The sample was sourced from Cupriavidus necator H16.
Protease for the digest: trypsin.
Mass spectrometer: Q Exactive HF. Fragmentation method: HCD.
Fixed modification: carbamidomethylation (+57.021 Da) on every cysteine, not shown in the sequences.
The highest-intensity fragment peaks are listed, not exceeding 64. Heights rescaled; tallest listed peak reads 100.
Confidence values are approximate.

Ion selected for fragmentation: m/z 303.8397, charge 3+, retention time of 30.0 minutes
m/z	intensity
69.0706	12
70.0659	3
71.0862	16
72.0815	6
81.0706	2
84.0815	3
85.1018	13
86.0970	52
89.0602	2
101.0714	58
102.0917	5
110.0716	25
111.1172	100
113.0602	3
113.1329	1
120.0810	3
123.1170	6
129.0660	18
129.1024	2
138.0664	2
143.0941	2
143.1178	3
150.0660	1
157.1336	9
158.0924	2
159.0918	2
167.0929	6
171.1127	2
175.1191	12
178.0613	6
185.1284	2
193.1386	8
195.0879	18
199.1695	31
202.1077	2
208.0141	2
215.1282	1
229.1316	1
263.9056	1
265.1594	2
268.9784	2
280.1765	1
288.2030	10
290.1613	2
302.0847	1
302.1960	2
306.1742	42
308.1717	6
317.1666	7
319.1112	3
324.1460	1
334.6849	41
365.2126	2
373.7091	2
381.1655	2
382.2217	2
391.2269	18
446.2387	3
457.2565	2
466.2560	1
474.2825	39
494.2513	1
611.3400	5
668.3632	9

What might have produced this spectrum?
GALGHWIR
Confidence in the match: 0.99
Also possible: none

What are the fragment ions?
y1 at 175.1191 | y2 at 288.2030 | y3 at 474.2825 | y4 at 611.3400 | y4^2 at 306.1742 | y5 at 668.3632 | y5^2 at 334.6849 | y6^2 at 391.2269 | b2 at 129.0660 | y1-NH3 at 158.0924 | y3-NH3 at 457.2565 | y3-NH3^2 at 229.1316 | a2 at 101.0714 | int LG-CO at 143.1178 | int AL-CO at 157.1336 | int GH-CO at 167.0929 | int LG at 171.1127 | int AL at 185.1284 | int GH at 195.0879 | int LGH at 308.1717 | int HW at 324.1460 | int GHW at 381.1655 | int LGHW at 494.2513 | Imm-L/I at 86.0970 | Imm-H at 110.0716 | Imm-W at 159.0918

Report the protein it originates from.
Uptake hydrogenase large subunit (hoxG, P31891), residues 531 to 538.